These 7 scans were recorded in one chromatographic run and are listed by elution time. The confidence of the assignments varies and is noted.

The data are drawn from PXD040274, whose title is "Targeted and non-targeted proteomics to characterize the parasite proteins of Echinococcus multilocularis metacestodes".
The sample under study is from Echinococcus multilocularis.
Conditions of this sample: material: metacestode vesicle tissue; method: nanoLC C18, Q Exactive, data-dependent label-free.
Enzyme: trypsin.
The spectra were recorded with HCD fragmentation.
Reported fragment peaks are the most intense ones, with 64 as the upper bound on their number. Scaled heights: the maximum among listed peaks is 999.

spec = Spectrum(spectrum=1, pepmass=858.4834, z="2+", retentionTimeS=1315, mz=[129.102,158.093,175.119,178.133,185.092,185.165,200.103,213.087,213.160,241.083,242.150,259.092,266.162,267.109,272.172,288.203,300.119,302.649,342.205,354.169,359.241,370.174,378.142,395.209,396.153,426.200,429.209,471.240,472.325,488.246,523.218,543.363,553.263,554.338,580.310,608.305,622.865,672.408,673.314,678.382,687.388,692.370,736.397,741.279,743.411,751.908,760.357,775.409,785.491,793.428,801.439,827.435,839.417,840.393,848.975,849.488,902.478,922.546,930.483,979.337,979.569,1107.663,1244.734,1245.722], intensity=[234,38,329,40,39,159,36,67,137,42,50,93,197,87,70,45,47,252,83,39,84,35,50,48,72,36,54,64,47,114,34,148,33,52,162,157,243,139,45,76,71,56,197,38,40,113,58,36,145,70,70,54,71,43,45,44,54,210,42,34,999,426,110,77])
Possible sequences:
  LVEEHKGHIEALALR at M+1: high
From protein: Afg3 protein 2 (A0A068Y1V4); Precursor neutral mass: 1714.952 Da (M+1 peak)
Peak identities:
- y9+, 979.57
- y10+, 1107.66
- y1+, 175.12
- y11++, 622.87
- y8+, 922.55
- internal HK, 266.16
- b6+, 736.40
- a5+, 580.31
- a2+, 185.17
- b5+, 608.31
- y5+, 543.36
- y7+, 785.49
- y6+, 672.41
- b2+, 213.16
- y13++, 751.91
- y11+, 1244.73
- internal EE, 259.09
- internal EH, 267.11
- y3+, 359.24
- b3+, 342.21
- y12-H2O++, 678.38
- internal EEH, 396.15
- y12++, 687.39
- y14++, 801.44
- b7+, 793.43
- b4+, 471.24
- y10++, 554.34
- internal EEH-H2O, 378.14
- y4+, 472.33
- y2+, 288.20
- precursor-H2O++, 848.98
- b8+, 930.48
- internal EE-H2O, 241.08
- y1-NH3+, 158.09
- b7-H2O+, 775.41

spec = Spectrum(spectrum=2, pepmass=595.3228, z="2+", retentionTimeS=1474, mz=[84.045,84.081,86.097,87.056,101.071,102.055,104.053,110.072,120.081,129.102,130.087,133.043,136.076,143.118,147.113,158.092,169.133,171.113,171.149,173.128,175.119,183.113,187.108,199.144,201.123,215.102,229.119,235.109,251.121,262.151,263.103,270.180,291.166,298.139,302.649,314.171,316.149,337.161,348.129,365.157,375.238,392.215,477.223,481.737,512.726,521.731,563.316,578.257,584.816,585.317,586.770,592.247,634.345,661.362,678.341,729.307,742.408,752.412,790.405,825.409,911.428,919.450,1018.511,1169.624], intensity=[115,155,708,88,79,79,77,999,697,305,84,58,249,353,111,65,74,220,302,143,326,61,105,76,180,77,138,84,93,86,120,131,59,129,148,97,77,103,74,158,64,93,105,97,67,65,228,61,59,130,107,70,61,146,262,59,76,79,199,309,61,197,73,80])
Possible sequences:
  GIVEETNALSR at M+1: fairly high
From protein: Talin 2 (EmuJ_001166200, A0A068XTY4); Precursor neutral mass: 1188.631 Da (M+1 peak)
Peak identities:
- immonium L/I, 86.10
- a2+, 143.12
- y1+, 175.12
- b2+, 171.11
- y7+, 790.41
- y8+, 919.45
- y6+, 661.36
- b3+, 270.18
- immonium E-H2O, 84.05
- immonium N, 87.06
- y2+, 262.15
- immonium E, 102.06
- y9+, 1018.51
- y1-NH3+, 158.09
- y3+, 375.24

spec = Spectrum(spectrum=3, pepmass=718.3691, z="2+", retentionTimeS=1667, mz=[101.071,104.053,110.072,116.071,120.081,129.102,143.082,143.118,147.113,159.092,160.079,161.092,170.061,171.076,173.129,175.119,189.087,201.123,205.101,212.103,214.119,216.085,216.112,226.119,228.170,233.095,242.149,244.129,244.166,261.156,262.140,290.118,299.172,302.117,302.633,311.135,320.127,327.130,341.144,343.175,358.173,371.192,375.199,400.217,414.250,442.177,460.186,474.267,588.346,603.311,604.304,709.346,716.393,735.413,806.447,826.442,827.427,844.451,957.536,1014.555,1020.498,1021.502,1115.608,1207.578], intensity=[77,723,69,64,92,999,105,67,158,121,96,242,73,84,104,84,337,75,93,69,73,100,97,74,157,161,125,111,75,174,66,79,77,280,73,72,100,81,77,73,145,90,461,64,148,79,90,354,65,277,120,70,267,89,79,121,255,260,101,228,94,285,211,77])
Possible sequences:
  TSMTGIQLEVNNK at M+1: high
From protein: Huntingtin interacting protein 1 (EmuJ_000728100, A0A068Y8Z2); Precursor neutral mass: 1434.724 Da (M+1 peak)
Peak identities:
- y1-H2O+, 129.10
- immonium M, 104.05
- y3+, 375.20
- y4+, 474.27
- b2+, 189.09
- b3-H2O+, 302.12
- y5+, 603.31
- y6+, 716.39
- y7+, 844.45
- y7-NH3+, 827.43
- a2+, 161.09
- y9+, 1014.56
- y10+, 1115.61
- y2+, 261.16
- internal MT, 233.10
- y1+, 147.11
- y3-NH3+, 358.17
- internal IQ, 242.15
- y7-H2O+, 826.44
- y2-NH3+, 244.13
- y8+, 957.54
- b3+, 320.13
- internal MT-CO, 205.10
- internal QLE, 371.19
- b5-H2O+, 460.19
- b2-H2O+, 171.08
- internal MTG, 290.12
- immonium Q, 101.07
- internal GIQ, 299.17
- internal VN, 214.12
- precursor-NH3++, 709.35
- internal TGIQ, 400.22

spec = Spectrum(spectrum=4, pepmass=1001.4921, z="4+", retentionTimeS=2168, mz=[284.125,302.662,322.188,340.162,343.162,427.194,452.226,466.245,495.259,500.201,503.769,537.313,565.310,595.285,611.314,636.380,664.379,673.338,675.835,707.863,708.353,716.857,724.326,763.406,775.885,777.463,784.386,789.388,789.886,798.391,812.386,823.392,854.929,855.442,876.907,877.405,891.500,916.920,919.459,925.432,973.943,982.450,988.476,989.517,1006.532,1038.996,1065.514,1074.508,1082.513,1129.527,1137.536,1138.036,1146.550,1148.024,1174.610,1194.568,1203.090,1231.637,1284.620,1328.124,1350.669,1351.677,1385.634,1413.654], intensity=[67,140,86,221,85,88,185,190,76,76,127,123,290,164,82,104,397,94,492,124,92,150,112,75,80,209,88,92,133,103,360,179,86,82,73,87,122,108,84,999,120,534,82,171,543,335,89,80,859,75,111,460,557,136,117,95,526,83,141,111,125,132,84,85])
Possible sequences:
  KDAHLVLNDPAGNSYLQSLNPEGTDERLEVEEYQR at M+3: high
From protein: Zinc finger protein ZPR1 (EmuJ_001174200, A0A068XU65); Precursor neutral mass: 4001.939 Da (M+3 peak)
Peak identities:
- y15++, 925.43
- y18++, 1082.51
- y19++, 1146.55
- b9+, 1006.53
- y16++, 982.45
- y20++, 1203.09
- y10++, 675.84
- y19-NH3++, 1138.04
- b6+, 664.38
- y13++, 812.39
- y17++, 1039.00
- b5+, 565.31
- internal PAGN, 340.16
- b7+, 777.46
- y3+, 466.25
- b4+, 452.23
- y6+, 823.39
- b9-NH3+, 989.52
- y4+, 595.29
- b14++, 716.86
- y21++, 1284.62
- b15-NH3++, 789.89
- y10+ 13C, 1351.68
- b9++, 503.77
- y10+, 1350.67
- b14-H2O++, 707.86
- a5+, 537.31
- b8+, 891.50
- y16-NH3++, 973.94
- b11+, 1174.61
- y5+, 724.33
- y22++, 1328.12
- y19-H2O++, 1137.54
- y15-NH3++, 916.92
- a6+, 636.38
- b15++, 798.39
- y20-NH3++, 1194.57
- b13++, 673.34
- b14-NH3++, 708.35
- b15-H2O++, 789.39
- y8+, 1065.51
- internal PAGNS, 427.19
- y14++ 13C, 877.41
- b16++, 854.93
- internal AHL, 322.19
- internal LND, 343.16
- y24++, 1413.65
- b12+, 1231.64
- y9++, 611.31
- b9-NH3++, 495.26
- internal PEGTD, 500.20
- y14++, 876.91
- internal DPA, 284.13

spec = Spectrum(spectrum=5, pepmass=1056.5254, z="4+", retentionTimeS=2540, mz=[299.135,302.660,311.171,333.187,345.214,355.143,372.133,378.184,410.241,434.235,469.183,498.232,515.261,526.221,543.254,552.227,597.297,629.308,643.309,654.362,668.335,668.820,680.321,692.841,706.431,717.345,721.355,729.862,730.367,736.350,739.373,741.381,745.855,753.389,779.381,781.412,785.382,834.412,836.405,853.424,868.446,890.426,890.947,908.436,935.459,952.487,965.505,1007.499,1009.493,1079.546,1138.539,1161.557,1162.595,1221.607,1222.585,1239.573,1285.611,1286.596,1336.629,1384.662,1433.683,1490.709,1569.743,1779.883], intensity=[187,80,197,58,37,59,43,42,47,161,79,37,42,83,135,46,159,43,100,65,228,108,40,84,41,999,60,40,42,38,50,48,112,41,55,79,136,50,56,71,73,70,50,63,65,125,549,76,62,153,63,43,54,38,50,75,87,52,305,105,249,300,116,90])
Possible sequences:
  MEGPHKVEVMFVGQPIPNSPFPVNVGPPC[+57.0215]NPSLAYTTGR at M+2: fairly high
From protein: Filamin (EmuJ_000859700, A0A068YFL8); Precursor neutral mass: 4222.072 Da (M+2 peak)
Peak identities:
- y13++, 717.35
- y9+, 965.51
- y12+, 1336.63
- y14+, 1490.71
- y13+, 1433.68
- y6+, 668.34
- internal PVN, 311.17
- internal PNS, 299.14
- y4+, 434.24
- y5+, 597.30
- y10+, 1079.55
- b14++, 785.38
- internal PNSPF, 543.25
- b14+, 1569.74
- y14++, 745.86
- y12++, 668.82
- b12+, 1384.66
- b11++, 643.31
- b16+, 1779.88
- b11+, 1285.61
- b12++, 692.84
- internal PPC[+57.0215]N, 469.18
- y7+, 781.41
- b9+, 1007.50
- y11+, 1239.57
- y8+, 868.45
- b8-H2O+, 890.43
- internal PFPVNV, 654.36
- b8+, 908.44
- b10+, 1138.54
- b13++, 721.36
- internal PPC[+57.0215], 355.14
- y3+, 333.19
- b7+, 779.38
- internal PVNV, 410.24
- b5+, 552.23
- internal PC[+57.0215]N, 372.13
- b21++, 1161.56
- internal VMF, 378.18
- b6+, 680.32
- y23++, 1221.61

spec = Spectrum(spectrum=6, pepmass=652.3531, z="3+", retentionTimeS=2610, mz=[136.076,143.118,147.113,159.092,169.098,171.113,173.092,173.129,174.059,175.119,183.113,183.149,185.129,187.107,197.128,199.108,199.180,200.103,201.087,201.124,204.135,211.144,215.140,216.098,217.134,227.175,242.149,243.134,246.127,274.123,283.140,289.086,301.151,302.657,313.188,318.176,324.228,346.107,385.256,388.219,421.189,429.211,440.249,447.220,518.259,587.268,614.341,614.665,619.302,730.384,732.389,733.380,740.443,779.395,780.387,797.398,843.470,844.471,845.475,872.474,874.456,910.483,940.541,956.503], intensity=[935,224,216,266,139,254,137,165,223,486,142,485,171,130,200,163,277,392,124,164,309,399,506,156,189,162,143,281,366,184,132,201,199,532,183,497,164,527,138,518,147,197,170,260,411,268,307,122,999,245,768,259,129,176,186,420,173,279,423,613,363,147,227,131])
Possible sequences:
  LEENTPLLAQLITAENGK at M+1: high
From protein: Succinate-semialdehyde dehydrogenase, mitochondrial (EmuJ_000329900, A0A068XTC5); Precursor neutral mass: 1954.037 Da (M+1 peak)
Peak identities:
- y6+, 619.30
- y7+, 732.39
- a2+, 215.14
- y3+, 318.18
- y8+, 845.48
- b7+, 797.40
- y5+, 518.26
- y2+, 204.14
- b2+, 243.13
- b5+, 587.27
- y4+, 447.22
- y1+, 147.11
- y3-NH3+, 301.15
- y4-H2O+, 429.21
- b7-NH3+, 780.39
- internal LAQ, 313.19
- b7-H2O+, 779.40
- internal PLL, 324.23
- b8+, 910.48
- y9-NH3+, 956.50
- y2-NH3+, 187.11

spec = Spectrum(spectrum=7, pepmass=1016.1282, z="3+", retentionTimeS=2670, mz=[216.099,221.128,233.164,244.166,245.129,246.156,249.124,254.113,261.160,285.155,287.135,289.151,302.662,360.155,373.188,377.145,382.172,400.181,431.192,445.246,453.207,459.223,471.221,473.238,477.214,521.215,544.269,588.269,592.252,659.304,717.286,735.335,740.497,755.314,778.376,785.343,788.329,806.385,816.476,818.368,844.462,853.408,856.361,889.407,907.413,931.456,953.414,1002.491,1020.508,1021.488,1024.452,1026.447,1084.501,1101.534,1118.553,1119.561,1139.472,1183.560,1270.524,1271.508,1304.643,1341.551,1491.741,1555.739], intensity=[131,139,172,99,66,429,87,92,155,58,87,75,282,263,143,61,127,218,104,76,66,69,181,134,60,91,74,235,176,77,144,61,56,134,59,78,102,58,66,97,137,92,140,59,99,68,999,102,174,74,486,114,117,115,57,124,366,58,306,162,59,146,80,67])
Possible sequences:
  APFDIDFTLVGQPSSQAMDAPTYAC[+57.0215]DAR at M+2: medium
  APFDIDFTLVGQPSSQ[+0.9840]AMDAPTYAC[+57.0215]DAR at M+1: very low
The extra dalton could be deamidation or an isotope peak.
From protein: Niemann Pick C1 protein (EmuJ_001107950, A0A068YFG4); Precursor neutral mass: 3045.363 Da (M+2 peak)
Peak identities under the best match:
- y8+, 953.41
- y9+, 1024.45
- y2+, 246.16
- y10+, 1139.47
- y11+, 1270.52
- internal PFD, 360.16
- internal PFDID, 588.27
- internal QPSS, 400.18
- internal PSSQA, 471.22
- y5+, 592.25
- b9+, 1020.51
- y12+, 1341.55
- y7+, 856.36
- internal FT-CO, 221.13
- internal PFDI, 473.24
- y6+, 755.31
- internal SQ, 216.10
- b10+, 1119.56
- b4+, 431.19
- b9-H2O+, 1002.49
- b8+, 907.41
- y4+, 521.22
- internal SQA, 287.14
- internal FT, 249.12
- b6+, 659.30
- b5+, 544.27
- internal PF, 245.13
- internal PFDIDF, 735.34
- y8++, 477.21
- a7+, 778.38
- b12+, 1304.64
- b8-H2O+, 889.41
- internal VGQ, 285.16
- b7+, 806.39